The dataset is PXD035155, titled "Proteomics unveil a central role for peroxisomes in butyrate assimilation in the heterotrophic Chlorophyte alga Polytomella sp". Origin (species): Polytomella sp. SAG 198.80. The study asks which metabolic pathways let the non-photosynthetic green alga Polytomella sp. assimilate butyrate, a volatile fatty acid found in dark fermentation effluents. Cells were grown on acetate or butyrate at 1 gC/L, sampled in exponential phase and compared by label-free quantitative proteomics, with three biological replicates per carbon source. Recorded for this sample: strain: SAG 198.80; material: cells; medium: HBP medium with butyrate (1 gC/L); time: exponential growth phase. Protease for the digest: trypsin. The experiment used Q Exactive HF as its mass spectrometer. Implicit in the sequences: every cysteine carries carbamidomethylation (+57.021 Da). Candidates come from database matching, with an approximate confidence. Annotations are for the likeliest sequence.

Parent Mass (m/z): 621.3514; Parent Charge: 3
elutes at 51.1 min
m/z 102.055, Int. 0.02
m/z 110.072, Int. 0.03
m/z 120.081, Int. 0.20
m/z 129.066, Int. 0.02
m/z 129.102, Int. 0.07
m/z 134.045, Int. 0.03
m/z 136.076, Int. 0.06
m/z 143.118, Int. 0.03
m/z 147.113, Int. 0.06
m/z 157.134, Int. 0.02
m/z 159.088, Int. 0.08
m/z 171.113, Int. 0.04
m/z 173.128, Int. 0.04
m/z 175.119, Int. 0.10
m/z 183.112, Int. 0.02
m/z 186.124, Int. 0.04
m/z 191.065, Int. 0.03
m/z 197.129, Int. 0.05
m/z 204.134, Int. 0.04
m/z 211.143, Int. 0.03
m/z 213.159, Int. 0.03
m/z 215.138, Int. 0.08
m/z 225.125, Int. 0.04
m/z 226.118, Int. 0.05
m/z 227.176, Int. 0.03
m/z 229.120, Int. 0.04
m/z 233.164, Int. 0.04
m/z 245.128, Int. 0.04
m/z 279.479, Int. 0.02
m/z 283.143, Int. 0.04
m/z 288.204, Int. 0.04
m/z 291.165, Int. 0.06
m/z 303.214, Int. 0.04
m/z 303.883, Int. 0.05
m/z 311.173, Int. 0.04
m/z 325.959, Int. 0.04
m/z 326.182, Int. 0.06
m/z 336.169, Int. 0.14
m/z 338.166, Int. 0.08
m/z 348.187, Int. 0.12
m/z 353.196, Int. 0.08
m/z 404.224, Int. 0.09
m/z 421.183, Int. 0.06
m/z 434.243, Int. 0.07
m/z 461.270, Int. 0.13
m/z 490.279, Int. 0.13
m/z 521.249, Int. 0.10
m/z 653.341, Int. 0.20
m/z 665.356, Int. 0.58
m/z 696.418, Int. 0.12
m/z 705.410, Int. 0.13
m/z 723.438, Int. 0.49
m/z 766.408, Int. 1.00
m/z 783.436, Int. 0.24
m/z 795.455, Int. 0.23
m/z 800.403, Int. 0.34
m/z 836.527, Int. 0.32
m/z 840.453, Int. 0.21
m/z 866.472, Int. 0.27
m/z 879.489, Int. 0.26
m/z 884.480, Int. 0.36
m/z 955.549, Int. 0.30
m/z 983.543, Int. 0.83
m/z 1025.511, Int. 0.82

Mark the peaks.
  147.113 y(1)
  204.134 y(2)
  291.165 y(3)
  348.187 y(4)
  461.270 y(5)
  665.356 y(7)
  766.408 y(8)
  879.489 y(9)
  783.436 b(7)
  884.480 b(8)
  983.543 b(9)
  129.102 y(1)-H2O
  186.124 y(2)-H2O
  866.472 b(8)-H2O
  955.549 a(9)
  143.118 int. LG-CO
  171.113 int. LG
  197.129 int. PV
  211.143 int. LP
  213.159 int. VI
  215.138 int. IT
  120.081 F immonium

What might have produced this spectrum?
1. TDTRLPVTVITGFLGSGK [near certain]

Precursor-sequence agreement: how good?
A theoretical m/z of 621.3509 puts the error at +0.8 ppm.

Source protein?
CobW C-terminal domain-containing protein (PPAR00522_LOCUS6472, A0A7S0YDA2, Polytomella parva), residues 58 to 75 (other genes whose proteins hold it: 1).

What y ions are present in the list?
y1, y2, y3, y4, y5, y7, y8 and y9.

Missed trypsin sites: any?
1 found, after R4.